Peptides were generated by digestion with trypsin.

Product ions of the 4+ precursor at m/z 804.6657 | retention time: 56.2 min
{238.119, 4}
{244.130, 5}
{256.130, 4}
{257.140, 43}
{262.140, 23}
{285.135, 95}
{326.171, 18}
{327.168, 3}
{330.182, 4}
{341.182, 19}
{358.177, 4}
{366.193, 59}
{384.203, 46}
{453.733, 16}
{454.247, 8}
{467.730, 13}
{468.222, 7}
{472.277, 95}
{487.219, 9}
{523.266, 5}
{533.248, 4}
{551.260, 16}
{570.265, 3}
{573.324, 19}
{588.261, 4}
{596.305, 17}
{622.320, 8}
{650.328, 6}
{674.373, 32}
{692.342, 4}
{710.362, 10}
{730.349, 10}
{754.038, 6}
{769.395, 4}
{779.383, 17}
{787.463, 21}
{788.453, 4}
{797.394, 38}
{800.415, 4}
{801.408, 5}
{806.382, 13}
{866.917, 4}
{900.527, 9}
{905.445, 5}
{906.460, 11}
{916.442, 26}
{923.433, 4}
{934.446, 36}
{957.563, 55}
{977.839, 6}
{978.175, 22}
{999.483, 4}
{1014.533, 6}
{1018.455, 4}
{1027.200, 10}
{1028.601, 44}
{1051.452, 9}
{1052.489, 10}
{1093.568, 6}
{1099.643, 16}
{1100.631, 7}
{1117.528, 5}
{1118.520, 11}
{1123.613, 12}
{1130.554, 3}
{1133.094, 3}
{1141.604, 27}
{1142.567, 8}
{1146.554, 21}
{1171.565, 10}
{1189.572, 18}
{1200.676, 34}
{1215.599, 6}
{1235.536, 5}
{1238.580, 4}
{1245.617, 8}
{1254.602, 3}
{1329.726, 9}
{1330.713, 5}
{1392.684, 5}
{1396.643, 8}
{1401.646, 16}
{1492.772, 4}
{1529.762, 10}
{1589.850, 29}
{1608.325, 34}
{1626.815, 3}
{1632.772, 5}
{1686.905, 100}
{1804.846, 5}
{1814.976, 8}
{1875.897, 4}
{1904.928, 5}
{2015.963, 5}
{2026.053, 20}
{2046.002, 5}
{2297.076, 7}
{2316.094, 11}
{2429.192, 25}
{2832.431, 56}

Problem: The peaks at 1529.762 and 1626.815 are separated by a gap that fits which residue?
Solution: The difference is 97.053, which corresponds to proline (P), residue mass 97.053.

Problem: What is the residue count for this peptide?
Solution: 30 amino acid residues.

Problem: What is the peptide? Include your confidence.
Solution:
1. HFVPTQSHPSAPDKPPYETAAGLLTTPLDK (prob. 0.99)

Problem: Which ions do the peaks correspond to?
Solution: 238.119 PSA-H2O internal | 244.130 y2-H2O+ | 256.130 PSA internal | 257.140 a2+ | 262.140 y2+ | 285.135 b2+ | 326.171 PLD internal | 327.168 PTQ internal | 341.182 PDK internal | 358.177 PPY internal | 366.193 b3-H2O+ | 384.203 b3+ | 467.730 b8++ | 472.277 y4+ | 487.219 PPYE internal | 551.260 b10-NH3++ | 573.324 y5+ | 596.305 PSAPDK internal | 674.373 y6+ | 692.342 b6-H2O+ | 710.362 b6+ | 769.395 a7+ | 779.383 b7-H2O+ | 787.463 y7+ | 797.394 b7+ | 800.415 precursor-NH3++++ | 900.527 y8+ | 906.460 a8+ | 916.442 b8-H2O+ | 934.446 b8+ | 957.563 y9+ | 977.839 y28+++ | 999.483 b18-H2O++ | 1028.601 y10+ | 1099.643 y11+ | 1118.520 b10+ | 1133.094 y22-NH3++ | 1141.604 y22++ | 1171.565 b11-H2O+ | 1189.572 b11+ | 1200.676 y12+ | 1329.726 y13+ | 1401.646 b13+ | 1492.772 y14+ | 1529.762 b14+ | 1589.850 y15+ | 1608.325 precursor++ | 1626.815 b15+ | 1686.905 y16+ | 1814.976 y17+ | 2015.963 b18+ | 2316.094 b22+ | 2429.192 b23+ | 2832.431 y27+